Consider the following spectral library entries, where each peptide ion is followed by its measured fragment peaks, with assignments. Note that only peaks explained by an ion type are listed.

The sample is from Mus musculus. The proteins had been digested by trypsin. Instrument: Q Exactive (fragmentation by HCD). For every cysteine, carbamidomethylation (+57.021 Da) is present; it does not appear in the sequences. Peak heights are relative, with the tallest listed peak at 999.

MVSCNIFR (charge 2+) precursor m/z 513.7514
72.081; 276 V immonium
86.097; 999 L/I immonium
87.056; 46 N immonium
104.053; 302 M immonium
120.081; 527 F immonium
133.043; 123 C(cam) immonium
175.119; 159 y1
203.122; 671 a2
231.117; 141 b2
549.317; 48 y4
796.380; 482 y6
895.446; 76 y7
Certainty: high, 98%

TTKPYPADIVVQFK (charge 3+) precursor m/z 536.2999
120.081; 641 F immonium
129.103; 730 y1-H2O
130.086; 331 y1-NH3
136.076; 219 Y immonium
147.113; 261 y1
203.104; 239 b2
284.125; 500 int(PAD)
294.182; 613 y2
327.204; 246 int(TKP)
328.189; 150 int(DIV)
344.688; 200 b6++
404.229; 148 y3-H2O
405.213; 340 y3-NH3
422.243; 303 y3
437.720; 174 b8++
521.309; 999 y4
544.240; 213 int(PYPAD)
573.307; 216 b5-H2O
591.313; 405 b5
620.380; 973 y5
733.462; 218 y6
848.491; 329 y7
874.430; 812 b8
919.536; 164 y8
Certainty: high, 99%

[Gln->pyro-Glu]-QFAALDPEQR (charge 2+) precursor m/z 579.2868
84.045; 34 a1
86.097; 656 L/I immonium
102.055; 43 E immonium
120.081; 294 F immonium
143.082; 39 int(AA)
157.134; 241 int(AL-CO)
175.119; 99 y1
185.129; 237 int(AL)
201.124; 108 int(LD-CO)
227.103; 41 int(PE)
229.119; 49 int(LD)
231.114; 39 a2
259.109; 55 b2
286.151; 27 y2-NH3
300.157; 71 int(ALD)
302.151; 184 a3
303.180; 138 y2
330.146; 707 b3
373.188; 108 a4
401.183; 373 b4
512.249; 34 y4-NH3
529.275; 999 y4
644.300; 379 y5
757.388; 250 y6
828.421; 84 y7
1046.538; 33 y9
Certainty: high, 99%

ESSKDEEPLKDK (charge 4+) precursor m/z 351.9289
102.055; 464 a1
129.103; 999 y1-H2O
130.087; 210 y1-NH3
147.113; 298 y1
189.087; 82 a2
199.072; 90 b2-H2O
207.603; 83 b4-H2O++
217.082; 143 b2
244.130; 80 y2-H2O
262.140; 180 y2
291.685; 80 y5-H2O++
300.690; 270 y5++
356.208; 117 y6-H2O++
390.238; 115 y3
396.875; 58 y10+++
397.210; 71 y10+++ iso1
487.245; 79 y8++
503.321; 97 y4
529.226; 57 b5-H2O
600.374; 201 y5
Certainty: high, 99%

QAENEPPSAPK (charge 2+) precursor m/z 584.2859
84.045; 303 E-H2O immonium
84.081; 290 K-NH3 immonium
101.071; 307 a1
102.055; 410 E immonium
129.102; 389 y1-H2O
130.087; 184 y1-NH3
147.113; 287 y1
172.109; 107 a2
183.077; 92 b2-NH3
200.103; 286 b2
226.156; 117 y2-H2O
244.166; 999 y2
311.136; 67 b3-H2O
315.203; 65 y3
385.212; 104 y4-NH3
499.291; 88 y5
554.223; 102 b5-H2O
555.208; 63 b5-NH3
575.283; 266 prec-H2O++
596.341; 358 y6
968.475; 88 y9
Certainty: high, 99%

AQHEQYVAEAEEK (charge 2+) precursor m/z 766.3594
110.072; 940 H immonium
129.103; 279 y1-H2O
130.087; 209 y1-NH3
147.113; 473 y1
249.097; 188 int(HE-H2O)
258.146; 359 y2-H2O
267.109; 322 int(HE)
276.155; 398 y2
319.152; 217 b3-H2O
337.162; 561 b3
466.205; 246 b4
476.237; 302 y4
558.231; 173 int(HEQY)
594.265; 192 b5
666.805; 999 y11++
676.314; 203 y6
757.326; 189 b6
775.385; 201 y7
1049.489; 226 y9-NH3
1066.504; 420 y9
Certainty: high, 99%